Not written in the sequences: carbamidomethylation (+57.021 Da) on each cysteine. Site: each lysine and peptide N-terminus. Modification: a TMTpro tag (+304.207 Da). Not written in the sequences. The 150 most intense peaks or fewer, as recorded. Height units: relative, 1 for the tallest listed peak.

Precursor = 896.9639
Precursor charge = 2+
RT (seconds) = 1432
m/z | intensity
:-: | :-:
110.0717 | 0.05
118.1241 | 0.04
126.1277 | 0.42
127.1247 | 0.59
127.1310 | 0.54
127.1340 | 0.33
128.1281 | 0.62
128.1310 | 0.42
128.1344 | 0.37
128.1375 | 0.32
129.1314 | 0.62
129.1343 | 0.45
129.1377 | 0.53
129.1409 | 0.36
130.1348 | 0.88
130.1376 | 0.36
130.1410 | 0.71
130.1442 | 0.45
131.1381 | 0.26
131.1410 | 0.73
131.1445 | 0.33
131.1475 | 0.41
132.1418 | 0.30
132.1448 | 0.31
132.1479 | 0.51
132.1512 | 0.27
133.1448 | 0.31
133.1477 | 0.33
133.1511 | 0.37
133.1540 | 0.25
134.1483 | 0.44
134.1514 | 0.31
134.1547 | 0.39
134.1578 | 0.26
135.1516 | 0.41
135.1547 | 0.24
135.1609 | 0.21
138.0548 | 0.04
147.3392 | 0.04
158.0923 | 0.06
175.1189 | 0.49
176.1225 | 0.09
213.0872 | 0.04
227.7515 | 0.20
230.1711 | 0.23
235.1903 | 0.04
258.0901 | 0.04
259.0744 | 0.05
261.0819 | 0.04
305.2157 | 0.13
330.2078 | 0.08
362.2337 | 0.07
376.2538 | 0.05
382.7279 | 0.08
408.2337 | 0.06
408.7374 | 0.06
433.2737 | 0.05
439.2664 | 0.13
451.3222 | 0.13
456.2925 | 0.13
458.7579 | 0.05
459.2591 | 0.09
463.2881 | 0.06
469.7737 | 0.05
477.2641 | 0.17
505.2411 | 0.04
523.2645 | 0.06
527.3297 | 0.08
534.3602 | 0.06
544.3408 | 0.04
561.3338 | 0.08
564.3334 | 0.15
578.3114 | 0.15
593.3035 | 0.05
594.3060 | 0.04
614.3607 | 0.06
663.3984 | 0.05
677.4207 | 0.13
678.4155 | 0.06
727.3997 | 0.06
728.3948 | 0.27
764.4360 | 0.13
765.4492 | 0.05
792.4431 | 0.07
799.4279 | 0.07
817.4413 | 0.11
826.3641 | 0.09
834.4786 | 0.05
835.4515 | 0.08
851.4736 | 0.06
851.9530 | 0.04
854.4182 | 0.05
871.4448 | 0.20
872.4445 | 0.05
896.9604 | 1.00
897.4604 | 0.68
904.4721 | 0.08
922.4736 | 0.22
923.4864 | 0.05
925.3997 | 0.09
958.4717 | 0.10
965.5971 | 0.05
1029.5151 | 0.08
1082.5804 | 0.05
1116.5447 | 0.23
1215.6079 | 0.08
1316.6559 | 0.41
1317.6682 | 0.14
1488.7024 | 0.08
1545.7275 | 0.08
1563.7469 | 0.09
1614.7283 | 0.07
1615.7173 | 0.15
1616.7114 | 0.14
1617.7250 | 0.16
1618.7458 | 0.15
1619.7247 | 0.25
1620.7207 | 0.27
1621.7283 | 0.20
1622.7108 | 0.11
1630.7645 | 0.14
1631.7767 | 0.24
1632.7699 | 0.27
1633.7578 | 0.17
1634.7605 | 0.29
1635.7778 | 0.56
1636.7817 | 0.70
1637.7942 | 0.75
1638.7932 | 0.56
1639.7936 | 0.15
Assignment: GDTVSASPCSAPLAR (99%)
Precursor mass error: +1.3 ppm; Matched intensity: 69%; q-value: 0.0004; Species: Homo sapiens; Neutral mass: 1791.913 Da; Order not fixed by the main ion series: P8-C9, P12-A14
What each peak is: 896.9604 -> prec(2+), 130.1348 -> tag reporter, 131.1410 -> tag reporter, 130.1410 -> tag reporter, 897.4604 -> prec(2+) M+1, 128.1281 -> tag reporter, 129.1314 -> tag reporter, 127.1247 -> tag reporter, 127.1310 -> tag reporter, 129.1377 -> tag reporter, 132.1479 -> tag reporter, 175.1189 -> y1, 129.1343 -> tag reporter, 130.1442 -> tag reporter, 134.1483 -> tag reporter, 126.1277 -> tag reporter, 128.1310 -> tag reporter, 1316.6559 -> y13, 135.1516 -> tag reporter, 131.1475 -> tag reporter, 134.1547 -> tag reporter, 133.1511 -> tag reporter, 128.1344 -> tag reporter, 129.1409 -> tag reporter, 130.1376 -> tag reporter, 127.1340 -> tag reporter, 131.1445 -> tag reporter, 133.1477 -> tag reporter, 128.1375 -> tag reporter, 132.1448 -> tag reporter, 134.1514 -> tag reporter, 133.1448 -> tag reporter, 132.1418 -> tag reporter, 132.1512 -> tag reporter, 134.1578 -> tag reporter, 131.1381 -> tag reporter, 133.1540 -> tag reporter, 135.1547 -> tag reporter, 1116.5447 -> y11, 922.4736 -> b7, 135.1609 -> tag reporter, 871.4448 -> y8, 477.2641 -> b2, 578.3114 -> b3, 1317.6682 -> y13 M+1, 439.2664 -> y4-NH3, 456.2925 -> y4, 305.2157 -> cleaved tag, 817.4413 -> b6-H2O, 958.4717 -> y9, 459.2591 -> b2-H2O, 176.1225 -> y1 M+1, 1029.5151 -> y10, 527.3297 -> y5, 1215.6079 -> y12, 835.4515 -> b6, 904.4721 -> b7-H2O, 362.2337 -> b1, 158.0923 -> y1-NH3, 614.3607 -> y6, 872.4445 -> y8 M+1, 854.4182 -> y8-NH3

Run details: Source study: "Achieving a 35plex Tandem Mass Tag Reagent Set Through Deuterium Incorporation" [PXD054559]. Biological source: Homo sapiens. Sample conditions: material: cells. Proteolytic enzyme: trypsin. For these spectra the fragmentation method was HCD.